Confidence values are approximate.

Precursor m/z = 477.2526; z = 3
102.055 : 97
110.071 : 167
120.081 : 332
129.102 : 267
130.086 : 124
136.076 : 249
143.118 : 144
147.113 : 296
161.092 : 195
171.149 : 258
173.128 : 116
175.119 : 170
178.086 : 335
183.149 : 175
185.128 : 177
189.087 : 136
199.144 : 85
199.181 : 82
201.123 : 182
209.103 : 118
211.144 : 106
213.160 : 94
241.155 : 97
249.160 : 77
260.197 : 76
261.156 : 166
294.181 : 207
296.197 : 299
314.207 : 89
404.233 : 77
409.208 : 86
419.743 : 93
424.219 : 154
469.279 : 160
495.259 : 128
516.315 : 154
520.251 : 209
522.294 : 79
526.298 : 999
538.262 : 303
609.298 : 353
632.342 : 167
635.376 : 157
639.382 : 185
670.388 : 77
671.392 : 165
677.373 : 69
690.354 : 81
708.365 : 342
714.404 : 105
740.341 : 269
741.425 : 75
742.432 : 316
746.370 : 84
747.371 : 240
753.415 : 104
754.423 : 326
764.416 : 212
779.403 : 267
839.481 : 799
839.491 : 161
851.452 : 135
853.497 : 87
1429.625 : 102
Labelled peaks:
  102.055 imm. E
  110.071 imm. H
  129.102 y1-H2O
  130.086 y1-NH3
  136.076 imm. Y
  147.113 y1
  209.103 b2
  261.156 y3
  424.219 y4
  495.259 y5
  520.251 b5-H2O
  538.262 b5
  609.298 y6
  690.354 b7-H2O
  708.365 b7
  779.403 y8
Hits: {"HALESLGLNAYGGK": "99%"}
PTMs: none; Precursor error: -0.1 ppm; Cleavages seen: 9 of 13; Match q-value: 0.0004; Residues the ladder does not order: H1-A2, L3-S5

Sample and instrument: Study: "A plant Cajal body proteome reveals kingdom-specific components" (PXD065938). The specimen is from Nicotiana benthamiana. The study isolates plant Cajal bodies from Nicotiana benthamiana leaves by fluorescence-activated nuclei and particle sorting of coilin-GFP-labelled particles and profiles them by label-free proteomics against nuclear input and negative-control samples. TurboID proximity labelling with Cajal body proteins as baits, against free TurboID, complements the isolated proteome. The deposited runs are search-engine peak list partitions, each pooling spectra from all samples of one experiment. enzyme=trypsin. Note that fragments of known charge are reported as if singly charged.